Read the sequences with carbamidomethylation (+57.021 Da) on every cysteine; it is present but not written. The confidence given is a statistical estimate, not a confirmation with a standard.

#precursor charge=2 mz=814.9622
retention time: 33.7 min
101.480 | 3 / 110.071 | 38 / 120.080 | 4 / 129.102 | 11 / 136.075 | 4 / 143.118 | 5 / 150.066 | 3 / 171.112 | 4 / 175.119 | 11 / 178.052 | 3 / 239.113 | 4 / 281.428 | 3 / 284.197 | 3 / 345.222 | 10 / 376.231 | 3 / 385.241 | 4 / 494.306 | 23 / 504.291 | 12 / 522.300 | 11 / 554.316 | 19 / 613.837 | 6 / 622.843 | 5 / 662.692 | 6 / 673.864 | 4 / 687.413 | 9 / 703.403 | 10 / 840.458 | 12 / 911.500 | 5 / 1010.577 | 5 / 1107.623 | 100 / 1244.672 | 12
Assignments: 175.119 = y1; 703.403 = y7; 840.458 = y8; 911.500 = y9; 1010.577 = y10; 1107.623 = y11; 554.316 = y11(2+); 1244.672 = y12; 622.843 = y12(2+); 171.112 = b2; 284.197 = b3; 385.241 = b4; 522.300 = b5; 613.837 = y12-18(2+); 504.291 = b5-18; 143.118 = a2; 494.306 = a5; 239.113 = int TH; 110.071 = imm(H)
Sequence: GLLTHPVAHSGASILR
Assignment confidence: secure, 99%
Formula: C72H121N23O20 | Precursor error: -3.7 ppm | Matched intensity: 82% | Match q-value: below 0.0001 | Measured neutral mass: 1627.910 Da | Order not shown by the fragments: G1-L2, S10-L15

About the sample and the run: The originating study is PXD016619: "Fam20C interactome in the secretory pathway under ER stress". Sampled organism(s): Homo sapiens. Conditions of this sample: strain: HepG2; material: cells; genotype: FLAG-tagged Fam20C overexpression; extract: anti-FLAG immunoprecipitation, in-gel digest. The protease here was trypsin. Instrument and fragmentation method: Q Exactive, HCD.